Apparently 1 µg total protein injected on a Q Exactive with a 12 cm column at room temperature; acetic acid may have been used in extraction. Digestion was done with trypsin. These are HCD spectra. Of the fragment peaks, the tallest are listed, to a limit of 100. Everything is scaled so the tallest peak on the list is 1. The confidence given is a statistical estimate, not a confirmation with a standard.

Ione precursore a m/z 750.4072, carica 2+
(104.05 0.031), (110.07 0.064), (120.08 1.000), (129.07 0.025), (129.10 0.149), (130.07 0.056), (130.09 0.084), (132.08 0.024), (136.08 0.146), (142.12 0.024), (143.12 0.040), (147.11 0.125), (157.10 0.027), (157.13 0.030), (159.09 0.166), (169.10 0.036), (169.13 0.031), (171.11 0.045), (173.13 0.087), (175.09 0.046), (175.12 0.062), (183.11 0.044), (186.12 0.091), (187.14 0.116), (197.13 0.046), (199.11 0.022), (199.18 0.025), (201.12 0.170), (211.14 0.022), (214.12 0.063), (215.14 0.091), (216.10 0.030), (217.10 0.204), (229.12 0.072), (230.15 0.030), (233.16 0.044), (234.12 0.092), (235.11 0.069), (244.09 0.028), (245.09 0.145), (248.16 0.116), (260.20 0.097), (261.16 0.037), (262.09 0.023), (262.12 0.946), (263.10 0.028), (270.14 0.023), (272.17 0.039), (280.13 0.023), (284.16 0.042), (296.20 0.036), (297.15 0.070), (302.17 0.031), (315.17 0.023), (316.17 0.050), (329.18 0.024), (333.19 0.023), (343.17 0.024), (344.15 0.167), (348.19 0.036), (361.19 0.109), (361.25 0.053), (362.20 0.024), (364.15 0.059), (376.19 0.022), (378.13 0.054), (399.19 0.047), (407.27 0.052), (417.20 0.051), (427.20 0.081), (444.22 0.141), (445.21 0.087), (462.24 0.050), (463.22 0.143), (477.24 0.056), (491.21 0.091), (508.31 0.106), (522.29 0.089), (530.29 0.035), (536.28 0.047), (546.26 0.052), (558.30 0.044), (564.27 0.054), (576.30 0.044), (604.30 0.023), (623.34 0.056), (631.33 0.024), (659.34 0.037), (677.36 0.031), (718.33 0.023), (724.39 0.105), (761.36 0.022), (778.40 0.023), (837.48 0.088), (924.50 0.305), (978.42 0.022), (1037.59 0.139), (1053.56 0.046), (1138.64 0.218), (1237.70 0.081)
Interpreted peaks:
- 147.11: y1
- 248.16: y2
- 361.25: y3
- 508.31: y4
- 623.34: y5
- 724.39: y6
- 837.48: y7
- 924.50: y8
- 1037.59: y9
- 1138.64: y10
- 1237.70: y11
- 262.12: b2
- 361.19: b3
- 462.24: b4
- 129.10: y1-H2O
- 130.09: y1-NH3
- 230.15: y2-H2O
- 245.09: b2-NH3
- 444.22: b4-H2O
- 445.21: b4-NH3
- 234.12: a2
- 333.19: a3
- 173.13: int VT-CO
- 183.11: int VT-H2O
- 186.12: int NV-CO
- 187.14: int TI-CO
- 197.13: int TI-H2O
- 201.12: int VT
- 214.12: int NV
- 215.14: int TI
- 233.16: int FI-CO
- 261.16: int FI
- 284.16: int TIS-H2O
- 297.15: int NVT-H2O
- 302.17: int TIS
- 315.17: int NVT
- 364.15: int TDF
- 376.19: int DFI
- 477.24: int LTDF
- 120.08: immonium F
Likeliest peptide: FNVTISLTDFITK at M+1, 90%
Bond coverage: 11 of 12; Order not shown by the fragments: F1-N2